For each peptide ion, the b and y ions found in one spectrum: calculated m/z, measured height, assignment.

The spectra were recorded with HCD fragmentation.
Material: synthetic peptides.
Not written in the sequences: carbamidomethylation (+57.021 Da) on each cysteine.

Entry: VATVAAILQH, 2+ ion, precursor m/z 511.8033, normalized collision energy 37
BEGIN PEAKS
156.077 : 100 = y1;
171.113 : 41 = b2;
272.160 : 29 = b3;
284.135 : 19 = y2;
397.219 : 32 = y3;
442.266 : 1 = b5;
510.303 : 16 = y4;
581.341 : 19 = y5;
652.378 : 38 = y6;
751.446 : 8 = y7;
852.494 : 5 = y8;
923.531 : 4 = y9
END PEAKS

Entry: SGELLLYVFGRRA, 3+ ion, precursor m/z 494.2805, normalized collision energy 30
BEGIN PEAKS
145.061 : 21 = b2;
274.103 : 31 = b3;
303.677 : 2 = y5^2;
353.211 : 2 = y6^2;
387.187 : 7 = b4;
434.743 : 24 = y7^2;
491.285 : 63 = y8^2;
547.827 : 100 = y9^2;
604.369 : 87 = y10^2;
668.890 : 49 = y11^2;
697.401 : 39 = y12^2;
868.479 : 2 = y7
END PEAKS

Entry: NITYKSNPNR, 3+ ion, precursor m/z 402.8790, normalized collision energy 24
BEGIN PEAKS
175.119 : 2 = y1;
193.611 : 7 = y3^2;
228.134 : 8 = b2;
289.162 : 1 = y2;
358.196 : 23 = y6^2;
386.215 : 15 = y3;
439.728 : 22 = y7^2;
490.251 : 100 = y8^2;
500.258 : 5 = y4;
546.793 : 5 = y9^2;
587.290 : 25 = y5;
715.385 : 14 = y6
END PEAKS

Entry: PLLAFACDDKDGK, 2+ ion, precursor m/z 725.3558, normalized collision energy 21
BEGIN PEAKS
147.113 : 35 = y1;
204.134 : 91 = y2;
211.144 : 100 = b2;
319.161 : 20 = y3;
324.228 : 69 = b3;
395.265 : 67 = b4;
447.256 : 34 = y4;
542.334 : 38 = b5;
562.283 : 19 = y5;
613.371 : 17 = b6;
620.287 : 98 = y11^2;
676.829 : 32 = y12^2;
677.310 : 30 = y6;
773.401 : 19 = b7;
837.341 : 25 = y7;
908.378 : 62 = y8;
1003.455 : 17 = b9;
1055.446 : 98 = y9;
1126.483 : 85 = y10;
1131.550 : 17 = b10;
1239.567 : 44 = y11;
1246.577 : 78 = b11;
1303.599 : 25 = b12
END PEAKS

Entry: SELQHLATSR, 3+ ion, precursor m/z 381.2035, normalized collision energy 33
BEGIN PEAKS
175.119 : 16 = y1;
217.082 : 32 = b2;
262.151 : 9 = y2;
330.166 : 1 = b3;
342.693 : 65 = y6^2;
363.199 : 28 = y3;
390.206 : 2 = b7^2;
406.722 : 2 = y7^2;
434.236 : 100 = y4;
463.264 : 8 = y8^2;
527.786 : 2 = y9^2;
547.320 : 97 = y5;
595.283 : 1 = b5;
684.379 : 67 = y6;
812.437 : 6 = y7
END PEAKS

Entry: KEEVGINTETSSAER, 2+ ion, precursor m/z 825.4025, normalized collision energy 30
BEGIN PEAKS
175.119 : 18 = y1;
258.145 : 18 = b2;
387.187 : 27 = b3;
486.256 : 36 = b4;
543.277 : 9 = b5;
549.263 : 9 = y5;
650.310 : 27 = y6;
656.361 : 36 = b6;
779.353 : 18 = y7;
880.401 : 27 = y8;
994.444 : 82 = y9;
1107.528 : 18 = y10;
1164.549 : 100 = y11;
1263.618 : 27 = y12;
1392.660 : 18 = y13
END PEAKS

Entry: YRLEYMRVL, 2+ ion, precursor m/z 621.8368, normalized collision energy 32
BEGIN PEAKS
132.102 : 11 = y1;
231.170 : 14 = y2;
320.172 : 25 = b2;
387.271 : 7 = y3;
428.705 : 3 = b6^2;
433.256 : 4 = b3;
506.755 : 93 = b7^2;
518.312 : 15 = y4;
540.305 : 9 = y8^2;
556.289 : 12 = b8^2;
562.298 : 35 = b4;
681.375 : 53 = y5;
725.362 : 34 = b5;
810.418 : 45 = y6;
856.402 : 23 = b6;
923.502 : 100 = y7
END PEAKS

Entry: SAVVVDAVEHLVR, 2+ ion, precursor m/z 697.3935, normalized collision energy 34
BEGIN PEAKS
159.076 : 37 = b2;
175.119 : 9 = y1;
258.145 : 99 = b3;
274.187 : 8 = y2;
357.213 : 42 = b4;
469.756 : 6 = y8^2;
519.291 : 8 = y9^2;
524.330 : 25 = y4;
568.825 : 14 = y10^2;
653.373 : 24 = y5;
752.441 : 27 = y6;
823.478 : 46 = y7;
938.505 : 99 = y8;
1037.574 : 100 = y9;
1136.642 : 42 = y10
END PEAKS

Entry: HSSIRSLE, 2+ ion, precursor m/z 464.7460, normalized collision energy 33
BEGIN PEAKS
148.060 : 4 = y1;
225.098 : 16 = b2;
291.161 : 3 = b5^2;
391.219 : 4 = b7^2;
504.278 : 3 = y4;
617.362 : 5 = y5;
704.394 : 34 = y6;
791.426 : 100 = y7
END PEAKS

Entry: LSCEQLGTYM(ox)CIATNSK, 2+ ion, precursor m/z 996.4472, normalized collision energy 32
BEGIN PEAKS
147.113 : 5 = y1;
201.123 : 6 = b2;
234.145 : 27 = y2;
348.188 : 26 = y3;
361.154 : 7 = b3;
449.235 : 63 = y4;
490.197 : 24 = b4;
520.273 : 72 = y5;
618.255 : 29 = b5;
633.357 : 7 = y6;
731.339 : 8 = b6;
793.387 : 30 = y7;
940.423 : 22 = y8;
1103.486 : 26 = y9;
1204.534 : 17 = y10;
1261.555 : 100 = y11;
1374.639 : 28 = y12
END PEAKS

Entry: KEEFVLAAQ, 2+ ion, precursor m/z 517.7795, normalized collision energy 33
BEGIN PEAKS
147.076 : 70 = y1;
218.114 : 24 = y2;
258.145 : 10 = b2;
289.151 : 4 = y3;
317.166 : 3 = b5^2;
373.708 : 26 = b6^2;
387.187 : 6 = b3;
402.235 : 3 = y4;
409.226 : 24 = b7^2;
444.745 : 3 = b8^2;
534.256 : 9 = b4;
633.324 : 68 = b5;
746.408 : 84 = b6;
817.445 : 100 = b7;
888.483 : 69 = b8;
906.457 : 4 = y8
END PEAKS

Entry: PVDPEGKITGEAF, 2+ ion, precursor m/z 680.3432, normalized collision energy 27
BEGIN PEAKS
166.086 : 16 = y1;
197.128 : 42 = b2;
237.123 : 18 = y2;
312.155 : 100 = b3;
409.208 : 1 = b4;
423.187 : 2 = y4;
469.253 : 1 = b9^2;
524.235 : 4 = y5;
524.769 : 12 = y10^2;
538.251 : 6 = b5;
562.285 : 11 = b11^2;
582.283 : 8 = y11^2;
595.272 : 3 = b6;
597.804 : 27 = b12^2;
637.319 : 3 = y6;
723.367 : 5 = b7;
765.414 : 1 = y7;
822.436 : 8 = y8;
836.451 : 5 = b8;
937.499 : 4 = b9;
951.478 : 3 = y9;
994.520 : 2 = b10;
1048.531 : 60 = y10;
1123.563 : 7 = b11;
1163.558 : 37 = y11;
1194.600 : 4 = b12;
1262.626 : 4 = y12
END PEAKS